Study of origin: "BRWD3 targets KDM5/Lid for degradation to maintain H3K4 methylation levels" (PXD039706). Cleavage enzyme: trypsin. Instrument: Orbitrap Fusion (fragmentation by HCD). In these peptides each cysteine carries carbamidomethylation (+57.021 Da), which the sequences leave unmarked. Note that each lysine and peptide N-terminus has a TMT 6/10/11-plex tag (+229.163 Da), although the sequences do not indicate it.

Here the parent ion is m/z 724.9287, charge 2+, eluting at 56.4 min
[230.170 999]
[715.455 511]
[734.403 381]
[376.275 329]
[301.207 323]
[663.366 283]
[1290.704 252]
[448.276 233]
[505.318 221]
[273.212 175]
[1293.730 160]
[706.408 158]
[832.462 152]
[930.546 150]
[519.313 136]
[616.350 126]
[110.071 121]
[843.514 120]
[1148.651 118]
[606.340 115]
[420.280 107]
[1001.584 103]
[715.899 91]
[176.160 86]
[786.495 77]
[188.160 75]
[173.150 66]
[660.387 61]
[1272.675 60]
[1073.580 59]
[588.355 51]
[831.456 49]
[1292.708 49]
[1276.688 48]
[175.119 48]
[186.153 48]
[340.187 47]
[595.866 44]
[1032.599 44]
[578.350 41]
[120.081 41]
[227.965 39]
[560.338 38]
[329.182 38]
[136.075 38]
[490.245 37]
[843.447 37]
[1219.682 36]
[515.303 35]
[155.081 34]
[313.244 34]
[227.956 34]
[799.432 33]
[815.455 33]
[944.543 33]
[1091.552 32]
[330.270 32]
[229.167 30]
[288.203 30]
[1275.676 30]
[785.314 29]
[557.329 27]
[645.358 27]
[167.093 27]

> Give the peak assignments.
- Imm-F, 120.081
- tag ion, 230.170
- a1, 273.212
- b1, 301.207
- int. PIE, 340.187
- y1, 376.275
- a2, 420.280
- b2, 448.276
- y2, 505.318
- b3, 519.313
- a4, 578.350
- b4, 606.340
- b5-H2O, 645.358
- b5, 663.366
- a6, 706.408
- y4, 715.455
- b6, 734.403
- y5, 786.495
- b7, 831.456
- y6, 843.514
- y7, 930.546
- b8, 944.543
- y8, 1001.584
- b9, 1073.580
- y9, 1148.651

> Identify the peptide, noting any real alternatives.
AFASGAPIEK
Certainty: 0.99

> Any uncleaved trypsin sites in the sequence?
No missed sites.

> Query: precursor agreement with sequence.
Theoretical m/z = 724.9293, thus error = -0.8 ppm.